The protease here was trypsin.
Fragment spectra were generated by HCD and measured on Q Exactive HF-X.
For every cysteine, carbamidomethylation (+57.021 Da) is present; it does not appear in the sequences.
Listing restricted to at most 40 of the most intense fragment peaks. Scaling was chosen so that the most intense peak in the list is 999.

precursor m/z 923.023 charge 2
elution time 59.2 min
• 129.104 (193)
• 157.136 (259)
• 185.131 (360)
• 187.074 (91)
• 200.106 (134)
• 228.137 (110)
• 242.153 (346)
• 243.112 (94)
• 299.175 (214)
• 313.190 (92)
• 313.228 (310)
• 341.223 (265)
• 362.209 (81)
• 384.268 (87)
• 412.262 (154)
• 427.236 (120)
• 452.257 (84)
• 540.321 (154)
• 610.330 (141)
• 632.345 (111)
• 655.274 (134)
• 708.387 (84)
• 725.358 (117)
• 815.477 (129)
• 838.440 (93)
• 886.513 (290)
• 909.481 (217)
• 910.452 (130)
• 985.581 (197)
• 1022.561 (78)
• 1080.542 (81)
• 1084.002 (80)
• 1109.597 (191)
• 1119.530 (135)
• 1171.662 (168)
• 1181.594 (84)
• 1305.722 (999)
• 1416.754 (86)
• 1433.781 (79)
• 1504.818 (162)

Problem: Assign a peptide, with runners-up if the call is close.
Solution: {"AIGVAQPVSIAIDTFGTGK": "confident"}

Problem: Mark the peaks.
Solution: 129.104 [y1-H2O], 157.136 [a2], 185.131 [b2], 200.106 [internal AQ], 228.137 [internal GVA], 242.153 [b3], 299.175 [internal VAQ], 313.228 [a4], 341.223 [b4], 362.209 [y4], 384.268 [a5], 412.262 [b5], 540.321 [b6], 610.330 [y6], 708.387 [y14-H2O^2], 725.358 [y7], 838.440 [y8], 909.481 [y9], 1022.561 [y10], 1109.597 [y11], 1305.722 [y13], 1416.754 [y14-NH3], 1433.781 [y14], 1504.818 [y15]

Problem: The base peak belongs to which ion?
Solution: The m/z 1305.722 peak is y13, meaning the last 13 residues (PVSIAIDTFGTGK), charge 1+.

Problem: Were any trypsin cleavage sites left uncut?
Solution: No missed cleavages.

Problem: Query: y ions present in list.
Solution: y4, y6, y7, y8, y9, y10, y11, y13, y14 and y15.

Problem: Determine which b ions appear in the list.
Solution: b2, b3, b4, b5 and b6.